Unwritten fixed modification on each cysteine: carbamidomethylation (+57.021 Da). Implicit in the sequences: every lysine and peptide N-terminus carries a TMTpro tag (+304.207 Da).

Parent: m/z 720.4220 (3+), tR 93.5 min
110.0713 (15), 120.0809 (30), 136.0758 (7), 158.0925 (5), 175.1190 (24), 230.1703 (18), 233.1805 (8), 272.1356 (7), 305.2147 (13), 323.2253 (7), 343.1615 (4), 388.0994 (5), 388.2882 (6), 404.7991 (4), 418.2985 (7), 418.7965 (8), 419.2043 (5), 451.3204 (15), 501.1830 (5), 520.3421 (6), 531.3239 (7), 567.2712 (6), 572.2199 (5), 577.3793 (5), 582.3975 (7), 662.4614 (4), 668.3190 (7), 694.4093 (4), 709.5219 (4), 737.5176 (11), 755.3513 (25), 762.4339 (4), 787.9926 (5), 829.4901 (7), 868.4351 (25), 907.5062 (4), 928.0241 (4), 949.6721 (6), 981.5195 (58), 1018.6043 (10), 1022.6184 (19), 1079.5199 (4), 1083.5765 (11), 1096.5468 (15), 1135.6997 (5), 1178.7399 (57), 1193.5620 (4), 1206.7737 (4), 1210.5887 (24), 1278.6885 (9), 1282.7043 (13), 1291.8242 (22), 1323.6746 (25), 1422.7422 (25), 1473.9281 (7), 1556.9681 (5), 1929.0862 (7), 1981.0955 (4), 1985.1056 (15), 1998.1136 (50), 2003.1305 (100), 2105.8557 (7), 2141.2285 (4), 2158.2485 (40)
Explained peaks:
175.1190 y1 +R
567.2712 y4 +MFN
668.3190 y5 +T
755.3513 y6 +S
868.4351 y7 +I
981.5195 y8 +I
1096.5468 y9 +D
1210.5887 y10 +N
1323.6746 y11 +L
1422.7422 y12 +V
737.5176 b1 +K
418.7965 b2++ +V
949.6721 b3 +L
1178.7399 b5 +ND
1291.8242 b6 +I
158.0925 y1-NH3
272.1356 y2-NH3
419.2043 y3-NH3
1079.5199 y9-NH3
1193.5620 y10-NH3
1473.9281 b8-H2O
787.9926 b9-H2O++
709.5219 a1
343.1615 LND internal
120.0809 F immonium
305.2147 cleaved tag
Possible identities: {"KVLNDIISTMFNR": "99%"}
Molecular formula: C84[13C]14H165N21[15N]4O26S
Intensity explained: 48%
Backbone bonds with an ion: 10 of 12
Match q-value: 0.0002
Order not shown by the fragments: M10-N12

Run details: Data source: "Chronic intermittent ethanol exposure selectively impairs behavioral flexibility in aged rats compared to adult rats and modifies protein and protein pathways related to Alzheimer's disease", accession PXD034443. The sample material stems from Rattus norvegicus. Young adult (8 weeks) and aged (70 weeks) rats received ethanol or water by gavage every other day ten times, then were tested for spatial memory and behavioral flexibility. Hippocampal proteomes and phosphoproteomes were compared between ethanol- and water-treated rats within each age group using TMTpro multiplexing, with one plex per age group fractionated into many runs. Experimental condition: material: hippocampus; time: young adult (8 weeks old at start); tmt mix: ethanol gavage and water gavage rats; fraction: 10. Digestion enzyme: trypsin. Data acquired on Q Exactive HF.